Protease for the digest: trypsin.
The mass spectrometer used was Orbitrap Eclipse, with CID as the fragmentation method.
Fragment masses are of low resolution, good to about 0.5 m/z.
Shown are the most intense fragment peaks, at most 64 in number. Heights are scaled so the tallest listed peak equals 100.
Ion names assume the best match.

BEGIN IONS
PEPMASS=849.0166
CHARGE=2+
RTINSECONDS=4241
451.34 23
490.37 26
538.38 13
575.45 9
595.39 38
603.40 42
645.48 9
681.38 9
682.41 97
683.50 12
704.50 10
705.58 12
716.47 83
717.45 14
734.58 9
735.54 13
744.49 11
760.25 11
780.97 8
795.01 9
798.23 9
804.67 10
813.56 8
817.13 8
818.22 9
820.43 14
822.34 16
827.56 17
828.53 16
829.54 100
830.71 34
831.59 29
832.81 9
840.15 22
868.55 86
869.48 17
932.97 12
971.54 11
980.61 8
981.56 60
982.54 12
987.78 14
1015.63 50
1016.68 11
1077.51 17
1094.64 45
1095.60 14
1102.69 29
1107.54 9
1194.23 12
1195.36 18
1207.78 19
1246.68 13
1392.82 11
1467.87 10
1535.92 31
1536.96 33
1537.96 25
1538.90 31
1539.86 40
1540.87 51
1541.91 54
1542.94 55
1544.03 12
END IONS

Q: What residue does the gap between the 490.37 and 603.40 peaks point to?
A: The match is leucine or isoleucine (L/I): gap 113.03, residue mass 113.08.

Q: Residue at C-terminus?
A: That is lysine (K).

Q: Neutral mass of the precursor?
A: 1696.019 Da, obtained as 2 × (m/z − 1.00728).

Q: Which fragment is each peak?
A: b(5) at 829.54, y(4) at 682.41, y(5) at 868.55, b(4) at 716.47, y(6) at 981.56, b(6) at 1015.63, y(7) at 1094.64, b(3) at 603.40, y(3) at 595.39, b(5) 13C at 830.71, b(7) at 1102.69, b(2) at 490.37, y(1) at 451.34, precursor-H2O²⁺ at 840.15, y(8) at 1207.78, y(5) 13C at 869.48, y(7) 13C at 1095.60, b(4) 13C at 717.45, y(2) at 538.38, b(9) at 1246.68, y(4) 13C at 683.50, y(6) 13C at 982.54, b(6) 13C at 1016.68, a(3) at 575.45

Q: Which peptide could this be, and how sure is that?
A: (tmtpro)-GQILLWSGSK(tmtpro) (prob. 0.99)